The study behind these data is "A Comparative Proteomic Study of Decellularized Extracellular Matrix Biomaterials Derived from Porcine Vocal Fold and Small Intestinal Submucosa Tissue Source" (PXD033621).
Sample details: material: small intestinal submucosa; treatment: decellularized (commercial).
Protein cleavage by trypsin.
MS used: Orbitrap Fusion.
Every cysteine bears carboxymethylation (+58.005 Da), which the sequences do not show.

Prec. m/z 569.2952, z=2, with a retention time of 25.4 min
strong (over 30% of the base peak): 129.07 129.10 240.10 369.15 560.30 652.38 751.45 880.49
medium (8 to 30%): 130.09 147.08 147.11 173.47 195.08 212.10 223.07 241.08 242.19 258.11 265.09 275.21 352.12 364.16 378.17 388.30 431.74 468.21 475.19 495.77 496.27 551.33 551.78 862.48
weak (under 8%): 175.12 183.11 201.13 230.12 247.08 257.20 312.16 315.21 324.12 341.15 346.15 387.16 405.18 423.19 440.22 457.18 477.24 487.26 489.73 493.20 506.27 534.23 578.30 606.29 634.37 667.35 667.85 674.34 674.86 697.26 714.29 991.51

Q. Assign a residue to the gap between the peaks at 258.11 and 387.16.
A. Gap: 129.05 | Match: glutamate (E) | Residue mass: 129.04

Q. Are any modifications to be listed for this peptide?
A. Yes, the peptide bears dioxidation on M6.

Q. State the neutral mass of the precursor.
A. The calculation (m/z − 1.00728) × 2 returns 1136.576 Da.

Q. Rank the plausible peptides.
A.
  EQEVTM(+31.99)LKK, 0.90

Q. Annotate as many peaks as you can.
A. {"652.38": "y5", "240.10": "b2-H2O", "880.49": "y7", "751.45": "y6", "369.15": "b3-H2O", "560.30": "p-H2O++", "129.10": "y1-H2O", "147.11": "y1", "275.21": "y2", "496.27": "y8-NH3++", "265.09": "int TM(+31.99)", "551.33": "y4", "130.09": "y1-NH3", "388.30": "y3", "862.48": "y7-H2O", "241.08": "b2-NH3", "378.17": "int TM(+31.99)L", "431.74": "y7-H2O++", "242.19": "int LK", "258.11": "b2", "468.21": "b4-H2O", "495.77": "y8-H2O++", "364.16": "int VTM(+31.99)", "201.13": "int VT", "493.20": "int EVTM(+31.99)", "387.16": "b3", "257.20": "y2-H2O", "247.08": "int TM(+31.99)-H2O", "346.15": "int VTM(+31.99)-H2O", "477.24": "int VTM(+31.99)L", "183.11": "int VT-H2O", "634.37": "y5-H2O", "506.27": "int TM(+31.99)LK", "230.12": "a2"}

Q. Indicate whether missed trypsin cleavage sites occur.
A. 1, on the C-terminal side of K8.

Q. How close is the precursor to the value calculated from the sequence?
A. theoretical_mz=569.2946; error=+1.0 ppm.